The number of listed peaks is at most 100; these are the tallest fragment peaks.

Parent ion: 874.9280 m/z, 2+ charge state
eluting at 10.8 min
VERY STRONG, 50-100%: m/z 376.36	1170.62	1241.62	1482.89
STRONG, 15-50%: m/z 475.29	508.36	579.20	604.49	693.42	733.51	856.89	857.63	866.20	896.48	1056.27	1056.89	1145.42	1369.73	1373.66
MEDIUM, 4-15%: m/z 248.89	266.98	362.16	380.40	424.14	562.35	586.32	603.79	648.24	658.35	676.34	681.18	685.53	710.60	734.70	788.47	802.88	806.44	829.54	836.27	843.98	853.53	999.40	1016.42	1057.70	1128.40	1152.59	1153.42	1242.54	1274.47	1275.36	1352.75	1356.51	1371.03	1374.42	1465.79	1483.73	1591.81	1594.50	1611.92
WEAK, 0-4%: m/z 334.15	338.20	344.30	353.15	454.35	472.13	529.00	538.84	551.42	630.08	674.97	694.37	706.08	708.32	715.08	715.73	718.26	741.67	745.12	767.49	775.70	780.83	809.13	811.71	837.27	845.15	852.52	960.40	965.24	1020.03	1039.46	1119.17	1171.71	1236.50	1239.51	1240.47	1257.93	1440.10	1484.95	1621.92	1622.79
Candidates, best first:
- HELQANC(+57.02)YEEVK(+229.16): almost certain, 99%
Mods: carbamidomethylation on C7 and a TMT 6/10/11-plex tag on K12 | Molecular formula: C72[13C]4H118N19[15N]O25S | Monoisotopic mass: 1747.8402 Da | Explained intensity: 77% | Cleavages seen: 11 of 11 | Precursor neutral mass: 1747.841 Da | Stretches of unproven order: none
Matched peaks: y1 at 376.36, y2 at 475.29, y3 at 604.49, y4 at 733.51, y5 at 896.48, y6 at 1056.27, y6^2 at 529.00, y7 at 1170.62, y8 at 1241.62, y9 at 1369.73, y9^2 at 685.53, y10 at 1482.89, y11 at 1611.92, y11^2 at 806.44, b2 at 266.98, b3 at 380.40, b4 at 508.36, b5 at 579.20, b6 at 693.42, b7 at 853.53, b8 at 1016.42, b9 at 1145.42, b10 at 1274.47, b11 at 1373.66, y7-18 at 1152.59, y9-17 at 1352.75, y10-17 at 1465.79, b3-18 at 362.16, b5-17 at 562.35, b6-17 at 676.34, b7-17 at 836.27, b8-17 at 999.40, a5 at 551.42, precursor-18^2 at 866.20, b6 isotope at 694.37, y4 isotope at 734.70, b7-17 isotope at 837.27, y7 isotope at 1171.71, y8 isotope at 1242.54, b10 isotope at 1275.36, y10 isotope at 1483.73

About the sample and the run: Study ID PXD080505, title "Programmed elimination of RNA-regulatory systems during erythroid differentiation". The study covers Homo sapiens and Mus musculus. Recorded for this sample: material: sorted blood reticulocytes; method: TMT multiplexed, SPS-MS3 with FAIMS; fraction: BPRP fraction 04. Digestion of the proteins employed trypsin. Method used for fragmentation: CID. Fragment tolerance: 0.5 m/z.